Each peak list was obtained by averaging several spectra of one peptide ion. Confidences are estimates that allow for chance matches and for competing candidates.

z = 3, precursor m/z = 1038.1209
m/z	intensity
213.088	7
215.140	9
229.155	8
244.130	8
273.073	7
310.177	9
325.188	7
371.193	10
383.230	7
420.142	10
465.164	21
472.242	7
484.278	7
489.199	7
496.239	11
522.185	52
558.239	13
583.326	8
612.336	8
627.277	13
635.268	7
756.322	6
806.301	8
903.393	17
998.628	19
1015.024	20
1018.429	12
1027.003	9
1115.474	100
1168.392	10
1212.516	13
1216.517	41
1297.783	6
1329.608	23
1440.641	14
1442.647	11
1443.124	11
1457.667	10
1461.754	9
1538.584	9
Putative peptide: CIFCGLCEEACPTTAIQLTPDFEMGEYK (0.90)
PTMs: none | Formula: C135H206N30O44S5 | Theoretical neutral mass: 3111.3408 Da | Share of listed intensity explained: 55% | Species: Escherichia coli
Identified fragments: 310.177 y2; 496.239 y4; 627.277 y5; 756.322 y6; 903.393 y7; 1018.429 y8; 1115.474 y9; 558.239 y9^2+; 1216.517 y10; 1329.608 y11; 1457.667 y12; 1440.641 y12-NH3; 213.088 int. PD; 215.140 int. LT; 371.193 int. PTTA; 484.278 int. PTTAI; 489.199 int. PDFE; 612.336 int. PTTAIQ

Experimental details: The sample was taken from Escherichia coli. The peptide ions were fragmented by HCD.